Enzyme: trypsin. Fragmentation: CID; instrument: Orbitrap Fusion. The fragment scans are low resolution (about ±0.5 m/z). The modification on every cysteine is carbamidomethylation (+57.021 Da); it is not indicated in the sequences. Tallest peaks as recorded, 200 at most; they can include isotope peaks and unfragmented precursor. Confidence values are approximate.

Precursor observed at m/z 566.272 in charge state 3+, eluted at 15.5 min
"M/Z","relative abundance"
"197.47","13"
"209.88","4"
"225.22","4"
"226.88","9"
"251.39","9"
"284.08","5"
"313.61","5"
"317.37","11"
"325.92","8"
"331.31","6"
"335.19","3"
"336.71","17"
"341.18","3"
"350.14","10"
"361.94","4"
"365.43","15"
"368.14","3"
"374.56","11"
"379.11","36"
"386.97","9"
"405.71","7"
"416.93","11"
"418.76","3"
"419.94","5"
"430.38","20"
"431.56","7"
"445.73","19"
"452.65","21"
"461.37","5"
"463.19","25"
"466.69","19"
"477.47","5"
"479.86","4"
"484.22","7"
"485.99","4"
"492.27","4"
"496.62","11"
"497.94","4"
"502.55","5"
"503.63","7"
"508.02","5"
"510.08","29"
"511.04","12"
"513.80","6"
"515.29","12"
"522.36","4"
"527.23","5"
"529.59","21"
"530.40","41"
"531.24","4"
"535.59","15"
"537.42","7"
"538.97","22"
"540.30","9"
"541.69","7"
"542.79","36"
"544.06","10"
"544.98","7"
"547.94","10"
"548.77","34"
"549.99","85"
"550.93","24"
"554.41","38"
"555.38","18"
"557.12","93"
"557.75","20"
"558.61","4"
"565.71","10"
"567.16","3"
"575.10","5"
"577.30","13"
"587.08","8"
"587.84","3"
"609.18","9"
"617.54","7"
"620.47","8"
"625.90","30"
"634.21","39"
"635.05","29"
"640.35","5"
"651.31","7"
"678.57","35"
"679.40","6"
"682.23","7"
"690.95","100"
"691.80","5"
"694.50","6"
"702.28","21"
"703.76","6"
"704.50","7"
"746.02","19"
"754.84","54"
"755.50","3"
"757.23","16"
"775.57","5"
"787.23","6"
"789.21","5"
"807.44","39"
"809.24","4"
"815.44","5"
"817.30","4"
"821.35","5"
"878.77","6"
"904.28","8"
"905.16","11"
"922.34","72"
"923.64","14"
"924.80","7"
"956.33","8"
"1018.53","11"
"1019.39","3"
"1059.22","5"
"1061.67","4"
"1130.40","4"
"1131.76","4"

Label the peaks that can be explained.
y2 335.19; y3 463.19; y4 577.30; y5 678.57; y6 807.44; y7 922.34; y8^2 530.40; y10^2 634.21; y11^2 690.95; y12^2 754.84; b4 430.38; b7 775.57; b8^2 445.73; b10^3 374.56; b6-H2O 620.47; b3 or y2-H2O 317.37; b4 M+1 431.56; y5 M+1 679.40

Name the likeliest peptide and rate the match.
STKLHAHDETNQCR - near certain, 99%

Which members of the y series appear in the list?
y2, y3, y4, y5, y6, y7, y8, y10, y11 and y12.